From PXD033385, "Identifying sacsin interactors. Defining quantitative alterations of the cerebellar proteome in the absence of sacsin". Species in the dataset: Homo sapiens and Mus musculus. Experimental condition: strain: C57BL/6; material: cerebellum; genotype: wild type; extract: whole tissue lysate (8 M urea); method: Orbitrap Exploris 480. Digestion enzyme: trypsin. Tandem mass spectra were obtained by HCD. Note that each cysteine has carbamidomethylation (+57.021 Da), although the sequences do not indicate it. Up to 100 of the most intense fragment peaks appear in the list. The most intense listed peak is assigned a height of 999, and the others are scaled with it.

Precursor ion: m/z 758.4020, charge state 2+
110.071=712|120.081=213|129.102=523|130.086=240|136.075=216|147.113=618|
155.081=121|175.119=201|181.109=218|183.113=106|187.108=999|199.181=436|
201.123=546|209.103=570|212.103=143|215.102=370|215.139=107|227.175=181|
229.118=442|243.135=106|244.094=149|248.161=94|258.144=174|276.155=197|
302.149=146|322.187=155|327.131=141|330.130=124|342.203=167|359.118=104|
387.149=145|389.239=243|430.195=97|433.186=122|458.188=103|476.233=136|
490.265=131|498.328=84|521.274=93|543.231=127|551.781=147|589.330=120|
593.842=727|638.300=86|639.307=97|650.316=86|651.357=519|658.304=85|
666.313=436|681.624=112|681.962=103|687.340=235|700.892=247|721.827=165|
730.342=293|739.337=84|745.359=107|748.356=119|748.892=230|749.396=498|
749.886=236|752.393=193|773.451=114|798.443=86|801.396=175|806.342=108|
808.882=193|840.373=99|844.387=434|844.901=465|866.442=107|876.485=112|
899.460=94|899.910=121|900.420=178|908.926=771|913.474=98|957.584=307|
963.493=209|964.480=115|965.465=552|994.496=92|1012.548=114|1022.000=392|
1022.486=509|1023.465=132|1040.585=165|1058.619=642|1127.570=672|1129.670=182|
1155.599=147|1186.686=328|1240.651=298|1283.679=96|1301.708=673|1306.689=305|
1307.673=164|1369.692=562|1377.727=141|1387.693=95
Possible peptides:
1) DVDGATLARLDLEK (prob. 99%)
Modifications: none
Molecular formula: C64H110N18O24
Theoretical neutral mass: 1514.7940 Da
Explained intensity: 42%
Bonds covered: 12 of 13
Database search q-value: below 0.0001
Observed mass: 1514.789 Da
Marked peaks: 129.10 = y1-18, 130.09 = y1-17, 147.11 = y1, 187.11 = a2, 215.10 = b2, 244.09 = int(DGA), 258.14 = y2-18, 276.16 = y2, 330.13 = b3, 342.20 = int(LDL), 387.15 = b4, 389.24 = y3, 430.20 = a5, 458.19 = b5, 593.84 = y11^2+, 651.36 = y12^2+, 700.89 = y13^2+, 749.40 = precursor-18^2+, 749.89 = precursor-17^2+, 773.45 = y6, 899.46 = b9, 957.58 = y8, 1012.55 = b10, 1058.62 = y9, 1127.57 = b11, 1129.67 = y10, 1186.69 = y11, 1240.65 = b12, 1301.71 = y12, 1369.69 = b13